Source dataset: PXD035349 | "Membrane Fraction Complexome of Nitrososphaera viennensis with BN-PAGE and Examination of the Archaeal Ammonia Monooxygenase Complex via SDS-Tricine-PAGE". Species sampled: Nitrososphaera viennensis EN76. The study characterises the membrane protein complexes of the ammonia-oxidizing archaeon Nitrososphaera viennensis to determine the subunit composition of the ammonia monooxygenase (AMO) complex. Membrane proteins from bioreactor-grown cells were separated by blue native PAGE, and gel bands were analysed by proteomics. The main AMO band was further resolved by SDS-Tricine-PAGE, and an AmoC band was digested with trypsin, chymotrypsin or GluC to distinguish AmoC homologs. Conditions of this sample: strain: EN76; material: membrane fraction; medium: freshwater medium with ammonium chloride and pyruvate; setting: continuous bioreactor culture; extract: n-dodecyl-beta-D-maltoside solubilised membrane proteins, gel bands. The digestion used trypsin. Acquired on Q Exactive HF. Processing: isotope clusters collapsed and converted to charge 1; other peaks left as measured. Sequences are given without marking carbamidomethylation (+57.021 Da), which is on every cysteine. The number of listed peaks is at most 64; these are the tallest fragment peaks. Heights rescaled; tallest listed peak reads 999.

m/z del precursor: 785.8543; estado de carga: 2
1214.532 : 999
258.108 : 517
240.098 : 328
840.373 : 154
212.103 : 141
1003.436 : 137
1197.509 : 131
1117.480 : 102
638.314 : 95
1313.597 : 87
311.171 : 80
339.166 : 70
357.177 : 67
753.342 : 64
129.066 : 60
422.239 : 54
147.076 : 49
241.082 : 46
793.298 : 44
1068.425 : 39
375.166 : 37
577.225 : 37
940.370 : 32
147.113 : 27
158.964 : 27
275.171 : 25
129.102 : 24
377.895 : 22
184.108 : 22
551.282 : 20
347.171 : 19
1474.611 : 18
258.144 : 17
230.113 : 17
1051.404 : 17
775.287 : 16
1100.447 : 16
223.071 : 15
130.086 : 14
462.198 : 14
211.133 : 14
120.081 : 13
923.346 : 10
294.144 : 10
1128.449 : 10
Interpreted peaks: y1 147.113, y2 275.171, y3 422.239, y4 551.282, y5 638.314, y6 753.342, y7 840.373, y8 1003.436, y9 1117.480, y10 1214.532, y11 1313.597, b2 258.108, b3 357.177, y1-H2O 129.102, y1-NH3 130.086, y2-NH3 258.144, y9-NH3 1100.447, y10-NH3 1197.509, b2-H2O 240.098, b2-NH3 241.082, b3-H2O 339.166, a2 230.113, internal PN-CO 184.108, internal PN 212.103, internal VPN 311.171, internal PNY 375.166, internal PNYS 462.198, internal PNYSD 577.225, imm(F) 120.081
Best hit: EQVPNYSDSEFQK
Assignment confidence: high, 99%
Theoretical neutral mass: 1569.6947 Da
Mass error: -0.4 ppm
Intensity explained: 89%
Backbone bonds with an ion: 11 of 12
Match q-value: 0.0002
From protein: TPR repeat protein (NVIE_008090, A0A060HN84)
Residues: 21-33